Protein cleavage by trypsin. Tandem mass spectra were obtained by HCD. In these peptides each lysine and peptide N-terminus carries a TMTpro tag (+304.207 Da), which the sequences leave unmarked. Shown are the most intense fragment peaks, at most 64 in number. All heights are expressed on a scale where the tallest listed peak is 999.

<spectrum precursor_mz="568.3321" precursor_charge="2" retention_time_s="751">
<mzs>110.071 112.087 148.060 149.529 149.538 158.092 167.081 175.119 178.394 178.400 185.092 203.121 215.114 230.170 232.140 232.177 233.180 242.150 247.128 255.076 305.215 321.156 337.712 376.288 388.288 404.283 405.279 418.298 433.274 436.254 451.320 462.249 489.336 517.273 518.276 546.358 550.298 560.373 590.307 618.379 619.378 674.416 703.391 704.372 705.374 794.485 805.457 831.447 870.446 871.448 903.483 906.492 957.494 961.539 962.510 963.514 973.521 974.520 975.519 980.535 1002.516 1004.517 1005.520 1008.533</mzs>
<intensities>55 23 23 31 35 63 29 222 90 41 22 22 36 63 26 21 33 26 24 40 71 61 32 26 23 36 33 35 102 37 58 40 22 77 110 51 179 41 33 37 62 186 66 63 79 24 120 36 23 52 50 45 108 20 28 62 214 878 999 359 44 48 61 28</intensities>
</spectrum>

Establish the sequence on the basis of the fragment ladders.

Charge 2+ and m/z 568.3321 put the neutral mass of the precursor at 1134.650 Da.

We read the y series from the C-terminus, starting from water plus a proton (19.018):
y1 175.119: +156.101 = R
y2 232.140: +57.021 = G
y4 462.249: +230.109 = a gap (could be E + T, or M + V, in either order)
y5 590.307: +128.058 = Q
y6 703.391: +113.084 = L/I
Gap between the last y ion and the whole peptide (MH+): 432.27 = Q with the terminal +304.21

b series, N-terminal residue first, counted from a proton (1.007):
b1 433.274: +432.267 = Q with the terminal +304.21
b2 546.358: +113.084 = L/I
b3 674.416: +128.058 = Q
b4 805.457: +131.041 = M
b(n) 961.539: +156.082 = a gap (could be R, or G + V, in either order)
Remainder from the last b ion to MH+ minus water: 156.11 = R

Between the cleavages of b 805.457 and y 232.140, by the precursor mass: 99.07 = V

The peptide comes out as QLQMVGR, calculated mass 1134.650 Da. The steps do not tell L from I, so the letters chosen there are not shown by the ladders.

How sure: 0.99
Fragment annotation:
112.087	Imm-R-NH3
158.092	y1-NH3
175.119	y1
215.114	y2-NH3
232.140	y2
305.215	tag ion
405.279	a1
433.274	b1
462.249	y4
546.358	b2
590.307	y5
674.416	b3
703.391	y6
805.457	b4
961.539	b6